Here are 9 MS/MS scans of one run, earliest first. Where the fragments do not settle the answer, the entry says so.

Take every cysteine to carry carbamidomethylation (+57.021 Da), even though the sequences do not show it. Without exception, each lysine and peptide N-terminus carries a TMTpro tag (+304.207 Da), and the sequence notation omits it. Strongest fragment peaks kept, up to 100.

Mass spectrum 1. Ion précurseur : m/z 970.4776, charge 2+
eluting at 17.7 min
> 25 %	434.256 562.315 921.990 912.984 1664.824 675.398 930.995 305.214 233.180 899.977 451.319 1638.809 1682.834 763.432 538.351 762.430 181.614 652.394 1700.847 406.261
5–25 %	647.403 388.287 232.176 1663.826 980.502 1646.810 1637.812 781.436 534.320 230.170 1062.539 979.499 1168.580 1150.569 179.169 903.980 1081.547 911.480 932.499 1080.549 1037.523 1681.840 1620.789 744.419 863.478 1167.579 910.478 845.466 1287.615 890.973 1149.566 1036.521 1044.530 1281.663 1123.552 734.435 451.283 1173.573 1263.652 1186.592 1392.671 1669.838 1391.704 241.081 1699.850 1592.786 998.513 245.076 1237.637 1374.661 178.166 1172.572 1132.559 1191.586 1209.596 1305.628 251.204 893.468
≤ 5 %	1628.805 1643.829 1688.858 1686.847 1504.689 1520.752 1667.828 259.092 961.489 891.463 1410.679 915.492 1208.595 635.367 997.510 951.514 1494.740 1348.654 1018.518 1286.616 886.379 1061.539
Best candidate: EQLSTS[+79.9663]EENSK (prob. 95%); alternatively EQLST[+79.9663]SEENSK (prob. 5%)
The site of the modification is ambiguous.
Precursor neutral mass: 1938.941 Da | Residues whose order the peaks leave open: none
Interpreted peaks, assuming the first:
| m/z | ion |
|---|---|
| 451.319 | y1+ |
| 538.351 | y2+ |
| 652.394 | y3+ |
| 781.436 | y4+ |
| 910.478 | y5+ |
| 434.256 | b1+ |
| 562.315 | b2+ |
| 675.398 | b3+ |
| 762.430 | b4+ |
| 863.478 | b5+ |
| 635.367 | y3-NH3+ |
| 763.432 | y4-H2O+ |
| 979.499 | y6-H3PO4+ |
| 1080.549 | y7-H3PO4+ |
| 1167.579 | y8-H3PO4+ |
| 744.419 | b4-H2O+ |
| 845.466 | b5-H2O+ |
| 932.499 | b6-H3PO4+ |
| 1061.539 | b7-H3PO4+ |
| 406.261 | a1+ |
| 534.320 | a2+ |
| 647.403 | a3+ |
| 734.435 | a4+ |
| 305.214 | cleaved tag |
| 1081.547 | y7-H3PO4+ isotope |

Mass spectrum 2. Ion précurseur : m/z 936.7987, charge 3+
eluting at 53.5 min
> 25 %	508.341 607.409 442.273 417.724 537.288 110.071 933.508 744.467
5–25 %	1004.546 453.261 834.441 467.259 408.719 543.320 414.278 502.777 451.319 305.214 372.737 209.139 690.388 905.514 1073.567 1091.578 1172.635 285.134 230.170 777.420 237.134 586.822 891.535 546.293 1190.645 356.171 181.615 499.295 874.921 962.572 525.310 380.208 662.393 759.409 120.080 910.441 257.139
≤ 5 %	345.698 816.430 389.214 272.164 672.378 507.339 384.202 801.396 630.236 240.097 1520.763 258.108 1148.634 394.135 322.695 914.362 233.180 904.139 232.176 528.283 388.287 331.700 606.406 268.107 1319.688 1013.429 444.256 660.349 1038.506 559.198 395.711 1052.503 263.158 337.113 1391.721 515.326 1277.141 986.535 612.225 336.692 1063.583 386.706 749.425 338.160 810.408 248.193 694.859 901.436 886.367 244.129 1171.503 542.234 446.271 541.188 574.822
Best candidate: HTFSGVASVES[+79.9663]SSGEAFHVGK (prob. 85%); alternatively HTFSGVASVESSS[+79.9663]GEAFHVGK (prob. 10%); alternatively HTFSGVASVESS[+79.9663]SGEAFHVGK (prob. 5%)
The site of the modification is ambiguous.
Precursor neutral mass: 2807.374 Da | Residues whose order the peaks leave open: S11-S13, G14-E15
Interpreted peaks, assuming the first:
| m/z | ion |
|---|---|
| 451.319 | y1+ |
| 508.341 | y2+ |
| 607.409 | y3+ |
| 744.467 | y4+ |
| 372.737 | y4++ |
| 891.535 | y5+ |
| 446.271 | y5++ |
| 962.572 | y6+ |
| 1148.634 | y8+ |
| 574.822 | y8++ |
| 442.273 | b1+ |
| 543.320 | b2+ |
| 272.164 | b2++ |
| 690.388 | b3+ |
| 345.698 | b3++ |
| 777.420 | b4+ |
| 389.214 | b4++ |
| 834.441 | b5+ |
| 417.724 | b5++ |
| 933.508 | b6+ |
| 467.259 | b6++ |
| 1004.546 | b7+ |
| 502.777 | b7++ |
| 1091.578 | b8+ |
| 546.293 | b8++ |
| 1190.645 | b9+ |
| 1319.688 | b10+ |
| 660.349 | b10++ |
| 1391.721 | y11-H3PO4+ |
| 1520.763 | y12-H3PO4+ |
| 525.310 | b2-H2O+ |
| 263.158 | b2-H2O++ |
| 672.378 | b3-H2O+ |
| 336.692 | b3-H2O++ |
| 759.409 | b4-H2O+ |
| 380.208 | b4-H2O++ |
| 816.430 | b5-H2O+ |
| 408.719 | b5-H2O++ |
| 986.535 | b7-H2O+ |
| 1073.567 | b8-H2O+ |
| 537.288 | b8-H2O++ |
| 1172.635 | b9-H2O+ |
| 586.822 | b9-H2O++ |
| 694.859 | b11-H3PO4++ |
| 810.408 | b14-H3PO4++ |
| 874.921 | b15-H3PO4++ |
| 910.441 | b16-H3PO4++ |
| 1052.503 | b18-H3PO4++ |
| 414.278 | a1+ |
| 515.326 | a2+ |
| 662.393 | a3+ |
| 749.425 | a4+ |
| 905.514 | a6+ |
| 1063.583 | a8+ |
| 904.139 | p-H3PO4+++ |
| 209.139 | int(HV-CO) |
| 237.134 | int(HV) |
| 240.097 | int(GEA-H2O) |
| 244.129 | int(SGV) |
| 257.139 | int(FH-CO) |
| 258.108 | int(GEA) |
| 285.134 | int(FH) |
| 356.171 | int(AFH) |
| 384.202 | int(FHV) |
| 110.071 | immonium H |
| 120.080 | immonium F |
| 305.214 | cleaved tag |

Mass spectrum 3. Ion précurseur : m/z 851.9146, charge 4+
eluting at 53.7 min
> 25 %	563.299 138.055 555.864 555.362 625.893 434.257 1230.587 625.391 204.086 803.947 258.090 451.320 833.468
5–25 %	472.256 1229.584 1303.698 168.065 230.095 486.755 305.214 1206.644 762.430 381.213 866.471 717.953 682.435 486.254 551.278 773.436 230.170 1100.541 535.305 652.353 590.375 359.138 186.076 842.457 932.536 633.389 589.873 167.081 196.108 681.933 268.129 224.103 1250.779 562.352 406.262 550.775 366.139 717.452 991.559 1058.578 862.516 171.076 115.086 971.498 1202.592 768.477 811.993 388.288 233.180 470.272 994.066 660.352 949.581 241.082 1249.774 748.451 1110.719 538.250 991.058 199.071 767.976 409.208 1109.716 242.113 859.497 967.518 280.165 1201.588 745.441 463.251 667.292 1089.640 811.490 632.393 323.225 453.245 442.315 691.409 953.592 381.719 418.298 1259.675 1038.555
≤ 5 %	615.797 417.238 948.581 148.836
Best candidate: EEPLS[+79.9663]EEEPCTSTAIAS[+79.9663]PEKK (prob. 99%)
Precursor neutral mass: 3403.629 Da | Residues whose order the peaks leave open: S5-S17, P18-E19
Interpreted peaks:
| m/z | ion |
|---|---|
| 451.320 | y1+ |
| 442.315 | y2++ |
| 1109.716 | y4+ |
| 555.362 | y4++ |
| 434.257 | b1+ |
| 563.299 | b2+ |
| 660.352 | b3+ |
| 773.436 | b4+ |
| 589.873 | y5-H3PO4++ |
| 1249.774 | y6-H3PO4+ |
| 625.391 | y6-H3PO4++ |
| 681.933 | y7-H3PO4++ |
| 717.452 | y8-H3PO4++ |
| 767.976 | y9-H3PO4++ |
| 811.490 | y10-H3PO4++ |
| 842.457 | b5-H3PO4+ |
| 971.498 | b6-H3PO4+ |
| 1100.541 | b7-H3PO4+ |
| 1229.584 | b8-H3PO4+ |
| 406.262 | a1+ |
| 535.305 | a2+ |
| 745.441 | a4+ |
| 359.138 | int(PCT) |
| 305.214 | cleaved tag |
| 555.864 | y4++ isotope |
| 590.375 | y5-H3PO4++ isotope |
| 625.893 | y6-H3PO4++ isotope |
| 682.435 | y7-H3PO4++ isotope |
| 717.953 | y8-H3PO4++ isotope |
| 768.477 | y9-H3PO4++ isotope |
| 811.993 | y10-H3PO4++ isotope |
| 1110.719 | y4+ isotope |
| 1230.587 | b8-H3PO4+ isotope |
| 1250.779 | y6-H3PO4+ isotope |

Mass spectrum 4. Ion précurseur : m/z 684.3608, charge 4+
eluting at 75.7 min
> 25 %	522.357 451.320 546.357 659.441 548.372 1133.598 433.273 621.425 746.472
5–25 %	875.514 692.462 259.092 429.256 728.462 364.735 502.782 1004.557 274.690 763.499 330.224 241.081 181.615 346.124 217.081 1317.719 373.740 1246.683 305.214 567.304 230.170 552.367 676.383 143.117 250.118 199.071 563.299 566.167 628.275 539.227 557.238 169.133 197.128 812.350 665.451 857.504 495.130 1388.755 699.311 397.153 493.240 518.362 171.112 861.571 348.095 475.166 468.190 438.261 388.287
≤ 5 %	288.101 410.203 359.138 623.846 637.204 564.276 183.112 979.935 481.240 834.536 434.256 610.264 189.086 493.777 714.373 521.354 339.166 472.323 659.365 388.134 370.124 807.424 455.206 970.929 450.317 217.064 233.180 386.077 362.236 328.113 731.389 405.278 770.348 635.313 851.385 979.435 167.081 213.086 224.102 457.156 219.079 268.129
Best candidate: GAILSEEELAAM[+15.9949]S[+79.9663]PTAAAVAK (prob. 95%); alternatively GAILSEEELAAM[+15.9949]SPT[+79.9663]AAAVAK (prob. 5%)
The site of the modification is ambiguous.
Precursor neutral mass: 2733.414 Da | Residues whose order the peaks leave open: M12-T15
Interpreted peaks, assuming the first:
| m/z | ion |
|---|---|
| 451.320 | y1+ |
| 522.357 | y2+ |
| 621.425 | y3+ |
| 692.462 | y4+ |
| 763.499 | y5+ |
| 834.536 | y6+ |
| 362.236 | b1+ |
| 433.273 | b2+ |
| 546.357 | b3+ |
| 659.441 | b4+ |
| 746.472 | b5+ |
| 875.514 | b6+ |
| 1004.557 | b7+ |
| 1133.598 | b8+ |
| 1246.683 | b9+ |
| 1317.719 | b10+ |
| 1388.755 | b11+ |
| 373.740 | y5-NH3++ |
| 728.462 | b5-H2O+ |
| 857.504 | b6-H2O+ |
| 405.278 | a2+ |
| 518.362 | a3+ |
| 143.117 | int(AV-CO) |
| 171.112 | int(AV) |
| 189.086 | int(SE-CO) |
| 199.071 | int(SE-H2O) |
| 217.081 | int(SE) |
| 219.079 | int(AM[+15.9949]) |
| 241.081 | int(EE-H2O) |
| 259.092 | int(EE) |
| 328.113 | int(SEE-H2O) |
| 346.124 | int(SEE) |
| 370.124 | int(EEE-H2O) |
| 386.077 | int(AM[+15.9949]S[+79.9663]) |
| 388.134 | int(EEE) |
| 475.166 | int(SEEE) |
| 305.214 | cleaved tag |

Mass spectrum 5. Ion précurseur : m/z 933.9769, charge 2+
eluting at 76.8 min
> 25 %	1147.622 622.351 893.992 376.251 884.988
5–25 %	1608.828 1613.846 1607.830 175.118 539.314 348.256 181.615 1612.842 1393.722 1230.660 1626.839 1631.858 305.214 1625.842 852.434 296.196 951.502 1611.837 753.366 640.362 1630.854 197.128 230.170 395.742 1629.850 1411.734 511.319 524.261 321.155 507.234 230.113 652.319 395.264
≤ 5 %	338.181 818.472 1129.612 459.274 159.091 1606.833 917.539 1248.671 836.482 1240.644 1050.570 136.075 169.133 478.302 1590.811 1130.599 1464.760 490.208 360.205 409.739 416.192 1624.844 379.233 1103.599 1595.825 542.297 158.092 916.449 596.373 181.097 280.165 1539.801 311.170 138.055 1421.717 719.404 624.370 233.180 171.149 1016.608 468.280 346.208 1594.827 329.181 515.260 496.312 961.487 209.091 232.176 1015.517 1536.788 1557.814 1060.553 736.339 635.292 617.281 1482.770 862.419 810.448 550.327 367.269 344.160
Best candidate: AYT[+79.9663]PVVVTQWYR (prob. 99%)
Precursor neutral mass: 1865.939 Da | Residues whose order the peaks leave open: none
Interpreted peaks:
| m/z | ion |
|---|---|
| 175.118 | y1+ |
| 338.181 | y2+ |
| 524.261 | y3+ |
| 652.319 | y4+ |
| 753.366 | y5+ |
| 852.434 | y6+ |
| 951.502 | y7+ |
| 1050.570 | y8+ |
| 1147.622 | y9+ |
| 376.251 | b1+ |
| 539.314 | b2+ |
| 916.449 | b5+ |
| 1015.517 | b6+ |
| 158.092 | y1-NH3+ |
| 321.155 | y2-NH3+ |
| 507.234 | y3-NH3+ |
| 635.292 | y4-NH3+ |
| 736.339 | y5-NH3+ |
| 1129.612 | y9-H2O+ |
| 1130.599 | y9-NH3+ |
| 1230.660 | y10-H3PO4+ |
| 1393.722 | y11-H3PO4+ |
| 622.351 | b3-H3PO4+ |
| 719.404 | b4-H3PO4+ |
| 818.472 | b5-H3PO4+ |
| 917.539 | b6-H3PO4+ |
| 1016.608 | b7-H3PO4+ |
| 348.256 | a1+ |
| 511.319 | a2+ |
| 884.988 | p-H3PO4++ |
| 169.133 | int(PV-CO) |
| 197.128 | int(PV) |
| 230.113 | int(TQ) |
| 296.196 | int(PVV) |
| 311.170 | int(VTQ-H2O) |
| 329.181 | int(VTQ) |
| 395.264 | int(PVVV) |
| 416.192 | int(TQW) |
| 496.312 | int(PVVVT) |
| 515.260 | int(VTQW) |
| 624.370 | int(PVVVTQ) |
| 136.075 | immonium Y |
| 159.091 | immonium W |
| 305.214 | cleaved tag |

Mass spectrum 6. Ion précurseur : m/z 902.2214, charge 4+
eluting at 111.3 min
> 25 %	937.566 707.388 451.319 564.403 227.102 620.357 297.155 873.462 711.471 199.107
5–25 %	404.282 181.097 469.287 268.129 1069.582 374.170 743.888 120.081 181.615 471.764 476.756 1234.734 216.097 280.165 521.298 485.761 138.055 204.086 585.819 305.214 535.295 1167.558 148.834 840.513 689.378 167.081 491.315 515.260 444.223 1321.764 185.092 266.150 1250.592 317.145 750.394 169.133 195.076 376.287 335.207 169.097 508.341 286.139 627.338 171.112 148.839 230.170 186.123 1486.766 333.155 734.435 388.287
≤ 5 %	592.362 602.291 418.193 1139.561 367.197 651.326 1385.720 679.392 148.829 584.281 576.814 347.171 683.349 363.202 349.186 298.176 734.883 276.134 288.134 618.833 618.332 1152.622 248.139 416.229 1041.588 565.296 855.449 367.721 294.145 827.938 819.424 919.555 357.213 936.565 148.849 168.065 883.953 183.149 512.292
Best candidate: VSESPS[+79.9663]PVTTNTPAQFASVSPTVPEFLK (prob. 98%)
Precursor neutral mass: 3604.856 Da | Residues whose order the peaks leave open: P5-V8, T9-V19, P21-V23
Interpreted peaks:
| m/z | ion |
|---|---|
| 451.319 | y1+ |
| 564.403 | y2+ |
| 711.471 | y3+ |
| 840.513 | y4+ |
| 937.566 | y5+ |
| 469.287 | y5++ |
| 1234.734 | y8+ |
| 1321.764 | y9+ |
| 404.282 | b1+ |
| 491.315 | b2+ |
| 620.357 | b3+ |
| 707.388 | b4+ |
| 1167.558 | b8+ |
| 919.555 | y5-H2O+ |
| 689.378 | b4-H2O+ |
| 873.462 | b6-H3PO4+ |
| 1069.582 | b8-H3PO4+ |
| 1250.592 | b9-H2O+ |
| 1385.720 | b11-H3PO4+ |
| 1486.766 | b12-H3PO4+ |
| 376.287 | a1+ |
| 592.362 | a3+ |
| 679.392 | a4+ |
| 1139.561 | a8+ |
| 167.081 | int(SP-H2O) |
| 169.097 | int(PA) |
| 171.112 | int(TP-CO) |
| 181.097 | int(TP-H2O) |
| 185.092 | int(SP) |
| 199.107 | int(TP) |
| 216.097 | int(TN) |
| 227.102 | int(PE) |
| 248.139 | int(QF-CO) |
| 268.129 | int(SPT-H2O) |
| 276.134 | int(QF) |
| 280.165 | int(PVT-H2O) |
| 286.139 | int(SPT) |
| 297.155 | int(PAQ) |
| 298.176 | int(PVT) |
| 317.145 | int(TTN) |
| 347.171 | int(AQF) |
| 374.170 | int(PEF) |
| 418.193 | int(TTNT) |
| 444.223 | int(PAQF) |
| 515.260 | int(PAQFA) |
| 602.291 | int(PAQFAS) |
| 120.081 | immonium F |
| 305.214 | cleaved tag |

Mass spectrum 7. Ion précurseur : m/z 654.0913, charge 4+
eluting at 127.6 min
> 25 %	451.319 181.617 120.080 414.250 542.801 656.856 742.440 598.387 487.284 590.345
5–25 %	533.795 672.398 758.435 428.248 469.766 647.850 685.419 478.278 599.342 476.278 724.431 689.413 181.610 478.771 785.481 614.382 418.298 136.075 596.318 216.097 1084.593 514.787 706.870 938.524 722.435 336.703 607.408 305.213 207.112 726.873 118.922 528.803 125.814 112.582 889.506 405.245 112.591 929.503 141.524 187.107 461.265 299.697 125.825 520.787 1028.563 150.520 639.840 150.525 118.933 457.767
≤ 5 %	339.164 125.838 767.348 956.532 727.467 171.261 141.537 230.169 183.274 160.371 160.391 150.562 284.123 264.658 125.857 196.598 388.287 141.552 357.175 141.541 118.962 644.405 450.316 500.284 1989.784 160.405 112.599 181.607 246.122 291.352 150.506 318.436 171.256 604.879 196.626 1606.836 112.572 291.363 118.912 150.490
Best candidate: LGDVS[+79.9663]PTQIDVSQFGSFK (prob. 99%)
Precursor neutral mass: 2612.336 Da | Residues whose order the peaks leave open: G2-D3, S5-Q13
Interpreted peaks:
| m/z | ion |
|---|---|
| 451.319 | y1+ |
| 598.387 | y2+ |
| 299.697 | y2++ |
| 685.419 | y3+ |
| 742.440 | y4+ |
| 889.506 | y5+ |
| 418.298 | b1+ |
| 590.345 | b3+ |
| 689.413 | b4+ |
| 724.431 | y4-H2O+ |
| 500.284 | y6-H2O++ |
| 758.435 | b5-H3PO4+ |
| 956.532 | b7-H3PO4+ |
| 1084.593 | b8-H3PO4+ |
| 357.175 | int(QID) |
| 120.080 | immonium F |
| 305.213 | cleaved tag |

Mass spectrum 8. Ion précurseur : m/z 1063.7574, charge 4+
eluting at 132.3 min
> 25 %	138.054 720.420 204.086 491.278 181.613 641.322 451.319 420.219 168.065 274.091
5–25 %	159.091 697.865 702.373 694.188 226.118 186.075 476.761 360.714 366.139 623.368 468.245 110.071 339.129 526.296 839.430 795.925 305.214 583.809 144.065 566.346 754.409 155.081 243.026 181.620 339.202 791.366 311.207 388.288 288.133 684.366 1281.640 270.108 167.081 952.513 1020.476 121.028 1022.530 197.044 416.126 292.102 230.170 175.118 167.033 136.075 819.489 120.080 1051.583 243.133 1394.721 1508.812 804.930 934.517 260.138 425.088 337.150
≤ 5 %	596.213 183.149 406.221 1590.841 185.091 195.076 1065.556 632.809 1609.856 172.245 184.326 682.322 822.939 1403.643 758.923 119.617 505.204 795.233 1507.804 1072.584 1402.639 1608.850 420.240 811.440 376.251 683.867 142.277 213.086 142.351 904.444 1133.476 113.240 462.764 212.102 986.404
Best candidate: ADPNHLVDDLLTPCS[+79.9663]PGDPGAIEMTWMDVPGDK (prob. 85%); alternatively ADPNHLVDDLLTPCSPGDPGAIEMT[+79.9663]WMDVPGDK (prob. 10%); alternatively ADPNHLVDDLLT[+79.9663]PCSPGDPGAIEMTWMDVPGDK (prob. 5%)
The site of the modification is ambiguous.
Precursor neutral mass: 4251.000 Da | Residues whose order the peaks leave open: P3-N4, P13-W26
Interpreted peaks, assuming the first:
| m/z | ion |
|---|---|
| 451.319 | y1+ |
| 566.346 | y2+ |
| 623.368 | y3+ |
| 720.420 | y4+ |
| 360.714 | y4++ |
| 819.489 | y5+ |
| 934.517 | y6+ |
| 1065.556 | y7+ |
| 376.251 | b1+ |
| 491.278 | b2+ |
| 702.373 | b4+ |
| 839.430 | b5+ |
| 420.219 | b5++ |
| 952.513 | b6+ |
| 476.761 | b6++ |
| 1051.583 | b7+ |
| 526.296 | b7++ |
| 583.809 | b8++ |
| 1281.640 | b9+ |
| 641.322 | b9++ |
| 1394.721 | b10+ |
| 697.865 | b10++ |
| 1507.804 | b11+ |
| 754.409 | b11++ |
| 1608.850 | b12+ |
| 804.930 | b12++ |
| 684.366 | b4-H2O+ |
| 468.245 | b6-NH3++ |
| 632.809 | b9-NH3++ |
| 1590.841 | b12-H2O+ |
| 795.925 | b12-H2O++ |
| 811.440 | a5+ |
| 155.081 | int(PG) |
| 185.091 | int(DP-CO) |
| 212.102 | int(PN) |
| 213.086 | int(DP) |
| 226.118 | int(PGA) |
| 243.133 | int(IE) |
| 260.138 | int(TW-CO) |
| 270.108 | int(PGD) |
| 288.133 | int(TW) |
| 339.202 | int(PGAI) |
| 425.088 | int(PCS[+79.9663]) |
| 694.188 | int(PCS[+79.9663]PGD) |
| 110.071 | immonium H |
| 159.091 | immonium W |
| 305.214 | cleaved tag |
| 1508.812 | b11+ isotope |
| 1609.856 | b12+ isotope |

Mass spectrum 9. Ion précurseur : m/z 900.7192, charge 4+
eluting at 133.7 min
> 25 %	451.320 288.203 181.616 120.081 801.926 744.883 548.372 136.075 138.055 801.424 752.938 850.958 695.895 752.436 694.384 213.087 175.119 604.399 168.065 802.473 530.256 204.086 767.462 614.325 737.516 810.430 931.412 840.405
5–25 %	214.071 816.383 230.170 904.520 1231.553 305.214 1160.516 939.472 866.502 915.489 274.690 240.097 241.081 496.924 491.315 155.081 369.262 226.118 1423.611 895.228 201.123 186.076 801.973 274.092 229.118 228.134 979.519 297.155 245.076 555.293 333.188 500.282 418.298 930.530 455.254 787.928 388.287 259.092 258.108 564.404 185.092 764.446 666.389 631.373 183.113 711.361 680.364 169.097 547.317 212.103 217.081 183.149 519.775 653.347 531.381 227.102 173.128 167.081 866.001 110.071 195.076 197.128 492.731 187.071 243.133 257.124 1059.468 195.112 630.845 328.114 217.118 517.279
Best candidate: KPS[+79.9663]ETQELVQQVLSLATQDSDNPDLR (prob. 80%); alternatively KPSET[+79.9663]QELVQQVLSLATQDSDNPDLR (prob. 20%)
The site of the modification is ambiguous.
Precursor neutral mass: 3598.848 Da
Interpreted peaks, assuming the first:
| m/z | ion |
|---|---|
| 175.119 | y1+ |
| 288.203 | y2+ |
| 500.282 | y4+ |
| 614.325 | y5+ |
| 816.383 | y7+ |
| 931.412 | y8+ |
| 1059.468 | y9+ |
| 1160.516 | y10+ |
| 1231.553 | y11+ |
| 737.516 | b1+ |
| 369.262 | b1++ |
| 680.364 | b6++ |
| 744.883 | b7++ |
| 801.424 | b8++ |
| 850.958 | b9++ |
| 631.373 | b6-H3PO4++ |
| 695.895 | b7-H3PO4++ |
| 752.436 | b8-H3PO4++ |
| 801.973 | b9-H3PO4++ |
| 866.001 | b10-H3PO4++ |
| 305.214 | cleaved tag |
| 752.938 | b8-H3PO4++ isotope |
| 801.926 | b8++ isotope |
| 802.473 | b9-H3PO4++ isotope |
| 866.502 | b10-H3PO4++ isotope |

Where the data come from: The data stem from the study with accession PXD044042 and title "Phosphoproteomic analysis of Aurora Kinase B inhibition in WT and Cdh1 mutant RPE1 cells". The sample is from Homo sapiens. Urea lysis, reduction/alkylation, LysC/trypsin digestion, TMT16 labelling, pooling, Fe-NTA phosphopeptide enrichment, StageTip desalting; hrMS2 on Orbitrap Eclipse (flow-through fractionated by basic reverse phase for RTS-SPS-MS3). Protease: trypsin. Mass spectrometer Orbitrap Eclipse, fragmentation HCD.